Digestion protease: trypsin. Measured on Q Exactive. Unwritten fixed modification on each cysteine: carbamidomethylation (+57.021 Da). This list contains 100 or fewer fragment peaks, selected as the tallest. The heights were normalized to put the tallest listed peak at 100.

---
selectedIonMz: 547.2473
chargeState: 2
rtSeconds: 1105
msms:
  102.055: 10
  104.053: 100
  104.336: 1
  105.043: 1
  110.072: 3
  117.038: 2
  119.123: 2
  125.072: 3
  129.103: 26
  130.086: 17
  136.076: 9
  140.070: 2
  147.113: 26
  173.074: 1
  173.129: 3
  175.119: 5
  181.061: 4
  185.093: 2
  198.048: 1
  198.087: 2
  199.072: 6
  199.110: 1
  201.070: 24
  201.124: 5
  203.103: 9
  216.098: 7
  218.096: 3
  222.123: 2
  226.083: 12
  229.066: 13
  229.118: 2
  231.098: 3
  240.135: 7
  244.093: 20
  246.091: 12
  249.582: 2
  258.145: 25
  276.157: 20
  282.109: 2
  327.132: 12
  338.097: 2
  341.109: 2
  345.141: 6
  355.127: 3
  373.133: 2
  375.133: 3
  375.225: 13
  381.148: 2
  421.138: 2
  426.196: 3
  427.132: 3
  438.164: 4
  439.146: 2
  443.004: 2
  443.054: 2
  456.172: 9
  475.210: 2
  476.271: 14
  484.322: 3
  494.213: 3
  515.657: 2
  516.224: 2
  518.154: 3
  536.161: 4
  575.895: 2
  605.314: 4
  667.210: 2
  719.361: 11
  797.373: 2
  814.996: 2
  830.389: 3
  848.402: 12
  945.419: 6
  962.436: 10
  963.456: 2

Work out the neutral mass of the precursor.
1092.480 Da, calculated as (m/z − 1.00728) × 2.

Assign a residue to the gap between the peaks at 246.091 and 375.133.
Observed difference: 129.042. Matching residue: glutamate (E). Residue mass: 129.043.

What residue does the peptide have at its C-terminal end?
Lysine [K].

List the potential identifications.
MNENETVEK (99%)

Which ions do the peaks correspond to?
- 147.113: y1
- 276.157: y2
- 375.225: y3
- 476.271: y4
- 605.314: y5
- 719.361: y6
- 848.402: y7
- 962.436: y8
- 246.091: b2
- 375.133: b3
- 129.103: y1-18
- 130.086: y1-17
- 258.145: y2-18
- 830.389: y7-18
- 945.419: y8-17
- 229.066: b2-17
- 218.096: a2
- 173.129: int TV-28
- 201.124: int TV
- 203.103: int ET-28
- 216.098: int NE-28
- 226.083: int NE-18
- 229.118: int VE
- 231.098: int ET
- 244.093: int NE
- 327.132: int NET-18
- 345.141: int NET
- 355.127: int ENE-18
- 373.133: int ENE
- 102.055: imm(E)
- 104.053: imm(M)

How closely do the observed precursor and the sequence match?
The calculated m/z is 547.2451, so the error is +3.9 ppm.

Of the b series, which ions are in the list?
b2 and b3.